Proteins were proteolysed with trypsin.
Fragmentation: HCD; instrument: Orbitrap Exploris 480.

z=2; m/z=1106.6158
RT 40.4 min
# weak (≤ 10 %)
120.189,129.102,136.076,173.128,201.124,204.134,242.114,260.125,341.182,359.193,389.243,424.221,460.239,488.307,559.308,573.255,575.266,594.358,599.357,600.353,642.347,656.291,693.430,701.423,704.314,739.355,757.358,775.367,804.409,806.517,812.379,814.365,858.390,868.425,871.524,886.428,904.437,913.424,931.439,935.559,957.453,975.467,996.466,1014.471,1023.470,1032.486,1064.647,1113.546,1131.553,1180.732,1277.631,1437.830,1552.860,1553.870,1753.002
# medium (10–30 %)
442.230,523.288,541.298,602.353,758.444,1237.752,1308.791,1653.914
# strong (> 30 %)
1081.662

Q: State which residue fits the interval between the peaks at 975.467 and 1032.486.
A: Difference 57.019, in line with glycine (G) (residue mass 57.021).

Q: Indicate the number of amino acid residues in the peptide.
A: It contains 22 residues.

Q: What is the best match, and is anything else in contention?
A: TVTGTVTDEAGVPLLGVNVLEK (near certain, 99%)

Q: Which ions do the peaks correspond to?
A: 389.243 (y3 +LEK), 488.307 (y4 +V), 602.353 (y5 +N), 701.423 (y6 +V), 758.444 (y7 +G), 871.524 (y8 +L), 1081.662 (y10 +PL), 1180.732 (y11 +V), 1237.752 (y12 +G), 1308.791 (y13 +A), 1437.830 (y14 +E), 1552.860 (y15 +D), 1653.914 (y16 +T), 1753.002 (y17 +V), 201.124 (b2 +TV), 359.193 (b4 +TG), 460.239 (b5 +T), 559.308 (b6 +V), 904.437 (b9 +TDE), 975.467 (b10 +A), 1032.486 (b11 +G), 1131.553 (b12 +V), 129.102 (y1-H2O), 1064.647 (y10-NH3), 341.182 (b4-H2O), 442.230 (b5-H2O), 541.298 (b6-H2O), 642.347 (b7-H2O), 886.428 (b9-H2O), 957.453 (b10-H2O), 1014.471 (b11-H2O), 1113.546 (b12-H2O), 173.128 (a2), 242.114 (internal TGT-H2O), 260.125 (internal TGT), 594.358 (internal PLLGVN), 1553.870 (y15 iso1)

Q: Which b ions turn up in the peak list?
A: b2, b4, b5, b6, b9, b10, b11 and b12.

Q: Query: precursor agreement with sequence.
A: Calculated m/z: 1106.6072; error: +7.8 ppm.